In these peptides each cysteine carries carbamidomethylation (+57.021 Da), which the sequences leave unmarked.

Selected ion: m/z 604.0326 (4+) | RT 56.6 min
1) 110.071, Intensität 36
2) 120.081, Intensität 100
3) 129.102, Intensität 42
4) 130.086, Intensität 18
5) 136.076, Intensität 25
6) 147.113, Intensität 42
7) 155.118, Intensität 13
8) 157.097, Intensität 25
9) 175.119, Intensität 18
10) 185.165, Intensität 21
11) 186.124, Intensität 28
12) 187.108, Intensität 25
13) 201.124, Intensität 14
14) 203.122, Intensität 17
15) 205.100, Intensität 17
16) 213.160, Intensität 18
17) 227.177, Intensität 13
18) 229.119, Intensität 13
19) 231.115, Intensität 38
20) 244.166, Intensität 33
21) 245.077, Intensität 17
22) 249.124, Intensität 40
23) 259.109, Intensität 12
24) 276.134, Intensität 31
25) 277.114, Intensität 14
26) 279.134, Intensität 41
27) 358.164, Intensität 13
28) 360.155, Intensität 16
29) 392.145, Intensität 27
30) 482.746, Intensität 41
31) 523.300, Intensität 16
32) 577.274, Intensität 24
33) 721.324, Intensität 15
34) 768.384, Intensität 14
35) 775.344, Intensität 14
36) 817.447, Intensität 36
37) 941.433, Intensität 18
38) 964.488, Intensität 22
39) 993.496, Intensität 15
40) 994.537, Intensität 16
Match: EFTMAEIEHFVDPNEKDHPK (confidence 60%) or none of these (confidence 40%)
Measured neutral mass: 2412.101 Da
Peak assignments: 110.071 immonium H | 120.081 immonium F | 129.102 y1-18 | 130.086 y1-17 | 147.113 y1 | 244.166 y2 | 249.124 a2 | 259.109 b2-18 | 360.155 b3-18 | 482.746 y8^2 | 721.324 internal-PNEKDH | 964.488 y8

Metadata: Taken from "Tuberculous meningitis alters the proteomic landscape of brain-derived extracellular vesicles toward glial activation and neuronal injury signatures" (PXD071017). Sample from Oryctolagus cuniculus. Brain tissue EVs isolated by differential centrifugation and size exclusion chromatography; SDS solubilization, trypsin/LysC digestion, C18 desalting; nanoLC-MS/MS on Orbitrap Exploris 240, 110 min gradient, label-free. Recorded for this sample: material: brain-derived extracellular vesicles. Digestion protease: trypsin. What were the spectra measured on? Orbitrap Exploris 240.